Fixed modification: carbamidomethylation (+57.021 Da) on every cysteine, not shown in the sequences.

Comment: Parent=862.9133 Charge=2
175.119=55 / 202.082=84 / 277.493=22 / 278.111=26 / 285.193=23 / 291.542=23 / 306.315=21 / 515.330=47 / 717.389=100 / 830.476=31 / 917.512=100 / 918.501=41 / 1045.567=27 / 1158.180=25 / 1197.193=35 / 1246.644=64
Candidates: {"SNYNSNQSISDVQIR": "near certain, 99%"}
PTMs: none | Elemental formula: C70H113N23O28 | Error: -0.3 ppm | Intensity explained: 70% | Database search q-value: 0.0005 | Stretches of unproven order: S1-N2, Y3-N4, S5-N6, S10-D11, V12-I14
Peaks accounted for:
175.119 y1
202.082 b2
515.330 y4
717.389 y6
830.476 y7
917.512 y8
1045.567 y9
1246.644 y11

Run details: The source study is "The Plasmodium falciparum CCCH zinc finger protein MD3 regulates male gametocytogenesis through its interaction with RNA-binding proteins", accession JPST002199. Digestion enzyme: trypsin. Dissociation method: HCD.